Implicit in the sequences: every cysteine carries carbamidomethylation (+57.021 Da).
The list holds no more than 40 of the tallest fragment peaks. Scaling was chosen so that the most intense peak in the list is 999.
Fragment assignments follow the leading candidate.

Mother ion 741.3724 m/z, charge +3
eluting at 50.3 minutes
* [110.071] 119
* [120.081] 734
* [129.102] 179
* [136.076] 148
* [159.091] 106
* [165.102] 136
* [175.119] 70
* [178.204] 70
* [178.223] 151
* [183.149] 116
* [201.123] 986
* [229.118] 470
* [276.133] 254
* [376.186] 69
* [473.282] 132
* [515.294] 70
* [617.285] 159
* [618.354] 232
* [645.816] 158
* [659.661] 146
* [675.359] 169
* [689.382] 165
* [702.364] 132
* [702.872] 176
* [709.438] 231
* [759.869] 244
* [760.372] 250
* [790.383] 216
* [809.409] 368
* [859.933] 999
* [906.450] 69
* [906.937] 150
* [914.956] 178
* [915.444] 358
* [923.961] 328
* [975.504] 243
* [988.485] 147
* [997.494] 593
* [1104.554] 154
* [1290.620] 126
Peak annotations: 175.119 is y1, 473.282 is y4, 675.359 is y6, 790.383 is y7, 975.504 is y9, 1104.554 is y10, 1290.620 is y11, 645.816 is y11 2+, 702.364 is y12 2+, 759.869 is y13 2+, 809.409 is y14 2+, 859.933 is y15 2+, 923.961 is y16 2+, 997.494 is y17 2+, 229.118 is b2, 376.186 is b3, 914.956 is y16-H2O 2+, 988.485 is y17-H2O 2+, 915.444 is b8-NH3, 201.123 is a2, 276.133 is internal FQ, 120.081 is imm. F, 159.091 is imm. W, 702.872 is y12 2+ isotope, 760.372 is y13 2+ isotope
Match: DIFQTVDLWEGKDMAAVQR
Estimated probability: 99%
Monoisotopic mass: 2221.0838 Da | Error: +5.2 ppm | Matched intensity: 78% | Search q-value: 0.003 | Precursor neutral mass: 2221.095 Da | Peptide ends: one end was not made by the enzyme | Order not fixed by the main ion series: D1-I2, G11-K12, M14-A15, A16-Q18

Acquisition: Recorded for this sample: run type: standard; material: synthetic tryptic peptide pool. The instrument was Orbitrap Fusion ETD, and the fragmentation method was HCD. Source: synthetic peptides.